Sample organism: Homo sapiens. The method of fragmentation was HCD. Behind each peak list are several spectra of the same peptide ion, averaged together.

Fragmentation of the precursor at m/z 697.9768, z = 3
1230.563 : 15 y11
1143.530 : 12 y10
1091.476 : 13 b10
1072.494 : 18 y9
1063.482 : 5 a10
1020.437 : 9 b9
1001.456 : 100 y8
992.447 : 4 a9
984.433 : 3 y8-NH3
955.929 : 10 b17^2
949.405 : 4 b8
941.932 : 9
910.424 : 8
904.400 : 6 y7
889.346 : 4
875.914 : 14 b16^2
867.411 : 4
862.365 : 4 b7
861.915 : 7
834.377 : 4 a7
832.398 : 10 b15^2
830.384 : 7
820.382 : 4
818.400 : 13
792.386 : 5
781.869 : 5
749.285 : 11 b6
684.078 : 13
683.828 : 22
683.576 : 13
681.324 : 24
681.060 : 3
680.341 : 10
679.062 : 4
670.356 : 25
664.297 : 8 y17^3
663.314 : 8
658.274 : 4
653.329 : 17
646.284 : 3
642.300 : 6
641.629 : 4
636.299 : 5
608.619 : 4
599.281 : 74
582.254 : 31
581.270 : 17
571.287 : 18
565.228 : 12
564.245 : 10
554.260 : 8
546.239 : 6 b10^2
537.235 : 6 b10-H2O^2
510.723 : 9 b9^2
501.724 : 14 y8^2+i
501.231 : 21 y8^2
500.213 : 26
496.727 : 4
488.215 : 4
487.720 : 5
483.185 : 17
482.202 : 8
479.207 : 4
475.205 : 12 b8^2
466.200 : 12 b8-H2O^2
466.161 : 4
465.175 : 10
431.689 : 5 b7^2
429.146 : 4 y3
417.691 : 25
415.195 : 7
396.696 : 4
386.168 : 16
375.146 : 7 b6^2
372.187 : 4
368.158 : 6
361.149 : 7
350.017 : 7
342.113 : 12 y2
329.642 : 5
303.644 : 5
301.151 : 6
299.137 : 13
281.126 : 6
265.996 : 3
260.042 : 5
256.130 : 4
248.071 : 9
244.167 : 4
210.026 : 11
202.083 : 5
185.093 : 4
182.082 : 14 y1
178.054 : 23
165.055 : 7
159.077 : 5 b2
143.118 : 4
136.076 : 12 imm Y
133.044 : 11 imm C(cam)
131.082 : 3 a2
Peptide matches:
* TGNRC(+57.02)C(+57.02)ISAAPYRGVSC(+57.02)Y - 99%
Mods: carbamidomethylation on C5, carbamidomethylation on C6 and carbamidomethylation on C17
Chemical formula: C85H134N28O28S3
Calculated mass: 2090.9084 Da
Backbone bonds with an ion: 11 of 17
Protein: Keratin, type II cuticular Hb5 (KRT85, P78386)
Taxon: Homo sapiens